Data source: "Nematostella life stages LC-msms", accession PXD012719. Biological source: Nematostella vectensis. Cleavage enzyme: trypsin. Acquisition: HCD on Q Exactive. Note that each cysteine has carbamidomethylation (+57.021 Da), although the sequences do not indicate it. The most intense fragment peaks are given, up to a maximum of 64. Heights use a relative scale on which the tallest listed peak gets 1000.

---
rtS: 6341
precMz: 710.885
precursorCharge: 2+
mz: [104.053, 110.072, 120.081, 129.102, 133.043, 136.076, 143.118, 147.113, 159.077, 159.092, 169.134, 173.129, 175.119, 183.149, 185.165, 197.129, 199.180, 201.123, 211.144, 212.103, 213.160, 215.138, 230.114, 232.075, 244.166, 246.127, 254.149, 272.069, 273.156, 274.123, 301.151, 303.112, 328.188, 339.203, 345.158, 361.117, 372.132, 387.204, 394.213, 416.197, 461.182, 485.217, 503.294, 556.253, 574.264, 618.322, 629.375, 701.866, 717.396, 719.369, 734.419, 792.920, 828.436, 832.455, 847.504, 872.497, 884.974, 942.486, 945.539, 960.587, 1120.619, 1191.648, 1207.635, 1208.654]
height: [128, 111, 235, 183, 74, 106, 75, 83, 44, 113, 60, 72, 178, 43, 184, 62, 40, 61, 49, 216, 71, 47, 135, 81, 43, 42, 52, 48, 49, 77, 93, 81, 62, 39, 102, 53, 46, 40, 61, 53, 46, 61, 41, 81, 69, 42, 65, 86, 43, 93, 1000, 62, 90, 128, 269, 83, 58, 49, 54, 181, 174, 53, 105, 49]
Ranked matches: {"ASAACLIPTTFLR": 0.99}
Bonds covered: 7 of 12
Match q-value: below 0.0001
Organism: Nematostella vectensis
Observed mass: 1419.755 Da
Stretches of unproven order: A1-S2, P8-L12
Labelled peaks:
- 734.419: y6
- 847.504: y7
- 120.081: Imm-F
- 212.103: b3-H2O
- 960.587: y8
- 175.119: y1
- 1120.619: y9
- 230.114: b3
- 345.158: internal ACL
- 301.151: b4
- 303.112: internal AAC
- 232.075: internal AC
- 556.253: b6-H2O
- 274.123: internal CL
- 133.043: Imm-C(cam)
- 574.264: b6
- 1191.648: y10
- 416.197: internal AACL
- 273.156: a4
- 211.144: internal IP
- 461.182: b5
- 159.077: b2
- 183.149: internal IP-CO
- 717.396: y6-NH3
- 246.127: internal CL-CO
- 387.204: internal CLI